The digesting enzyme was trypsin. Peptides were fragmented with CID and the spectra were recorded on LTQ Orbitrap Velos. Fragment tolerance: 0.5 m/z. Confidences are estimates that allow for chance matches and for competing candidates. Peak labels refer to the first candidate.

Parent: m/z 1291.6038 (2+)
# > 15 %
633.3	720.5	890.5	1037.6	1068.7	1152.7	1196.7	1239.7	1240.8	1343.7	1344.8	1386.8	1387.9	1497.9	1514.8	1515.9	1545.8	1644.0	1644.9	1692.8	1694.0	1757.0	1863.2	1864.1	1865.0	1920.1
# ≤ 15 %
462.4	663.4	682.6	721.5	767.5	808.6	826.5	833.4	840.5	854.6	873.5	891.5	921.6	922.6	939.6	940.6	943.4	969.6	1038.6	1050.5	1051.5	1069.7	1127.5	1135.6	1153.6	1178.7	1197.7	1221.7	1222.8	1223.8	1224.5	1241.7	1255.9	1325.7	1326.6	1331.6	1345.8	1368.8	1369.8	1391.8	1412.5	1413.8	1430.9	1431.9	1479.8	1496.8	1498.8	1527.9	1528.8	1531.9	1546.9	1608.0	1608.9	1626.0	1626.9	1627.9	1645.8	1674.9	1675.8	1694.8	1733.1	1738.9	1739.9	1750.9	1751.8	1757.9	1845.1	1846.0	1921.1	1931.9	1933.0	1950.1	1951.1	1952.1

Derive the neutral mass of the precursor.
The neutral mass is 2581.193 Da, from (m/z − 1.00728) × 2.

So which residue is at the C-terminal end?
K, lysine.

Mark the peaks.
462.4 = y4; 633.3 = y6; 720.5 = y7; 833.4 = y8; 890.5 = y9; 1037.6 = y10; 1152.7 = y11; 1239.7 = y12; 1386.8 = y13; 1514.8 = y14; 1644.0 = y15; 1757.0 = y16; 1920.1 = y17; 663.4 = b6; 826.5 = b7; 939.6 = b8; 1068.7 = b9; 1196.7 = b10; 1343.7 = b11; 1430.9 = b12; 1545.8 = b13; 1692.8 = b14; 1863.2 = b16; 1950.1 = b17; 873.5 = y9-NH3; 1135.6 = y11-NH3; 1221.7 = y12-H2O; 1222.8 = y12-NH3; 1368.8 = y13-H2O; 1496.8 = y14-H2O; 1626.0 = y15-H2O; 1738.9 = y16-H2O; 808.6 = b7-H2O; 921.6 = b8-H2O; 1050.5 = b9-H2O; 1178.7 = b10-H2O; 1325.7 = b11-H2O; 1413.8 = b12-NH3; 1527.9 = b13-H2O; 1674.9 = b14-H2O; 1675.8 = b14-NH3; 1845.1 = b16-H2O; 1931.9 = b17-H2O; 1933.0 = b17-NH3; 721.5 = y7 isotope; 891.5 = y9 isotope; 922.6 = b8-H2O isotope; 940.6 = b8 isotope; 1038.6 = y10 isotope; 1051.5 = b9-H2O isotope; 1069.7 = b9 isotope; 1153.6 = y11 isotope; 1197.7 = b10 isotope; 1223.8 = y12-NH3 isotope; 1240.8 = y12 isotope; 1344.8 = b11 isotope; 1387.9 = y13 isotope; 1431.9 = b12 isotope; 1515.9 = y14 isotope; 1546.9 = b13 isotope; 1644.9 = y15 isotope; 1694.0 = b14 isotope; 1757.9 = y16 isotope; 1921.1 = y17 isotope; 1951.1 = b17 isotope

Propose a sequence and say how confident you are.
TAEVFDYLEQFSDFGLSGNSDLK
Match probability: 99%

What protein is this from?
Dihydrolipoyl dehydrogenase (pdhD, Q600F1, Mesomycoplasma hyopneumoniae), residues 212 to 234.

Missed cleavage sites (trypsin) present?
No missed cleavages.